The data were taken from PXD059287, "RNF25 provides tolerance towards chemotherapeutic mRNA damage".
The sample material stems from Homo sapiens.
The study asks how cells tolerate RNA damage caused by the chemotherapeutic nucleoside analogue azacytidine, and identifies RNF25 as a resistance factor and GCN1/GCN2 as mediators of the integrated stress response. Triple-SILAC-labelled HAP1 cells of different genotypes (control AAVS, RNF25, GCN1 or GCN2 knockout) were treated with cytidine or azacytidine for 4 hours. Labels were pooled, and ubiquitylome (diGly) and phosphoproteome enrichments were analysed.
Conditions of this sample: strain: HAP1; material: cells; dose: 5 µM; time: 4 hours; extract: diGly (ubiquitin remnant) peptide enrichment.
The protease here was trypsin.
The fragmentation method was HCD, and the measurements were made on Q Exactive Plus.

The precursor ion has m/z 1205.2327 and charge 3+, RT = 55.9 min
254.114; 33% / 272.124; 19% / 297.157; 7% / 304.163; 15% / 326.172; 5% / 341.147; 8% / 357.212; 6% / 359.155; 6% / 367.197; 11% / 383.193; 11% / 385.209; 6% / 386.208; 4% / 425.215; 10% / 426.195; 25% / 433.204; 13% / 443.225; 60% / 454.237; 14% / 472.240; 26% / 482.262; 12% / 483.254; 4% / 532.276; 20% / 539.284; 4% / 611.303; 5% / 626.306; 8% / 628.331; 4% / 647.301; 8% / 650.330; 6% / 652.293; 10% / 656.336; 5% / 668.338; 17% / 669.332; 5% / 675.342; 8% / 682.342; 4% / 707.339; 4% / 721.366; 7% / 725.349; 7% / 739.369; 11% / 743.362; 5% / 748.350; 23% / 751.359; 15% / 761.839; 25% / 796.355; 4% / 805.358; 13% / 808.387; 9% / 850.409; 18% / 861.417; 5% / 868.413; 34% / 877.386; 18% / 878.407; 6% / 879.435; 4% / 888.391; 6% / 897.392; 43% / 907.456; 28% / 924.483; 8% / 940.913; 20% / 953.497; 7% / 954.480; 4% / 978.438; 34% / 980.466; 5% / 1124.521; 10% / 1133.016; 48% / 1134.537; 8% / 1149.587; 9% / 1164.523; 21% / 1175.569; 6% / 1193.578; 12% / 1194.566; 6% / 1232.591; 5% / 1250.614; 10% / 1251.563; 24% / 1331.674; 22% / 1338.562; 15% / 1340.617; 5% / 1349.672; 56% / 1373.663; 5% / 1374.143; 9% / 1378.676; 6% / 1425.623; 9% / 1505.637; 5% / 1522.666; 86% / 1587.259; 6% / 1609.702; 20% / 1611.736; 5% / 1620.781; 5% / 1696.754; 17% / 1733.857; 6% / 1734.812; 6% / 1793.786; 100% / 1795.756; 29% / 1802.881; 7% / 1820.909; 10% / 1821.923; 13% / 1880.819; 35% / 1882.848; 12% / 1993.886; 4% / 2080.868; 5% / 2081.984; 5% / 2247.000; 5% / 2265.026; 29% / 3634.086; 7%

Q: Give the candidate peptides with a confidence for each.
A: EAK[GG]PGAAEPEVGVPSSLSPSSPSSSWTETDVEER (secure)

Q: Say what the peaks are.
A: y16 = 1793.79, y13 = 1522.67, b3 = 443.23, b13 = 1349.67, y21²⁺ = 1133.02, y16²⁺ = 897.39, y17 = 1880.82, b8 = 868.41, y8 = 978.44, internal-AAE-H2O = 254.11, y21 = 2265.03, internal-PSSLS = 472.24, y13²⁺ = 761.84, b3-NH3 = 426.20, y10 = 1251.56, y6 = 748.35, b13-H2O = 1331.67, y9 = 1164.52, y4 = 532.28, y14 = 1609.70, y17²⁺ = 940.91, internal-AAE = 272.12, y7 = 877.39, b8-H2O = 850.41, y15 = 1696.75, b6 = 668.34, y11 = 1338.56, y2 = 304.16, y3 = 433.20, b18 isotope = 1821.92, y14²⁺ = 805.36, b11 = 1193.58, internal-PEVGV = 482.26, internal-PEVG = 383.19, b7 = 739.37, b3-H2O = 425.22, b12 = 1250.61, b18 = 1820.91, y12 = 1425.62, y5 = 647.30, b13²⁺ = 675.34, b7-H2O = 721.37, internal-PGAA = 297.16, b18-H2O = 1802.88, y16-H2O²⁺ = 888.39, internal-EVGV = 385.21, b11-H2O = 1175.57, b6-H2O = 650.33, internal-SPSS = 359.16, b17 = 1733.86, y21-H2O = 2247.00, y26²⁺ = 1373.66, b12-H2O = 1232.59, y13-NH3 = 1505.64, internal-PEV = 326.17, b16 = 1620.78, y14-H2O²⁺ = 796.36, y18 = 1993.89

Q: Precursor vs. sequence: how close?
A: The m/z calculates to 1205.2307, so the error is +1.6 ppm.

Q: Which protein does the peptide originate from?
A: 2',5'-phosphodiesterase 12 (PDE12, Q6L8Q7), residues 200 to 233.